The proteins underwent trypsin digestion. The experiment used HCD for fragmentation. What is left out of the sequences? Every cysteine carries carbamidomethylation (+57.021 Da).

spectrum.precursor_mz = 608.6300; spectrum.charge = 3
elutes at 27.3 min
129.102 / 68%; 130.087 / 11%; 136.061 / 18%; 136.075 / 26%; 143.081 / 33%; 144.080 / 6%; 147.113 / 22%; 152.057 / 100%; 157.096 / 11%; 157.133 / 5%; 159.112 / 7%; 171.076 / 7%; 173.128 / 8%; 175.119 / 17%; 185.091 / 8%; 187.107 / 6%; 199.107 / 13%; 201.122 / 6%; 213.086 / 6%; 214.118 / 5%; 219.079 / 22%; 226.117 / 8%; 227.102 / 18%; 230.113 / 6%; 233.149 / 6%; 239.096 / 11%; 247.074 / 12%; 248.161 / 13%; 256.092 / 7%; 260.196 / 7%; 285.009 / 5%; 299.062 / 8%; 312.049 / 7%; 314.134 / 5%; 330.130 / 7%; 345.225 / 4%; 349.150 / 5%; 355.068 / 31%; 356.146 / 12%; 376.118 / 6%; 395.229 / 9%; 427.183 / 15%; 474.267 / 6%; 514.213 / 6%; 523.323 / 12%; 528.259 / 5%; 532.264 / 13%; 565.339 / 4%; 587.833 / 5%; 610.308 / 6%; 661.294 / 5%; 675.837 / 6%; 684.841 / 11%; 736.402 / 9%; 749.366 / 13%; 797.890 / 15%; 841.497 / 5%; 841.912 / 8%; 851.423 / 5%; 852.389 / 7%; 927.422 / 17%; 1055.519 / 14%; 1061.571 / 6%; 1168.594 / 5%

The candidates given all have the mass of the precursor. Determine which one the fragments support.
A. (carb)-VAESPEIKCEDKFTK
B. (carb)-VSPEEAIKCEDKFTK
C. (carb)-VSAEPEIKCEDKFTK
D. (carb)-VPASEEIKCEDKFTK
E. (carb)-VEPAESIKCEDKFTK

B.

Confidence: 0.90
Peak annotations: y1-H2O+ (129.102), y1-NH3+ (130.087), b1+ (143.081), y1+ (147.113), b2+ (230.113), y2+ (248.161), internal SPE (314.134), internal EEA (330.130), internal PEE (356.146), y3+ (395.229), internal PEEA (427.183), y4+ (523.323), y8++ (528.259), y13+++ (532.264), y11-H2O++ (675.837), y11++ (684.841), y12++ (749.366), y13++ (797.890), y7+ (927.422), y8+ (1055.519), y9+ (1168.594)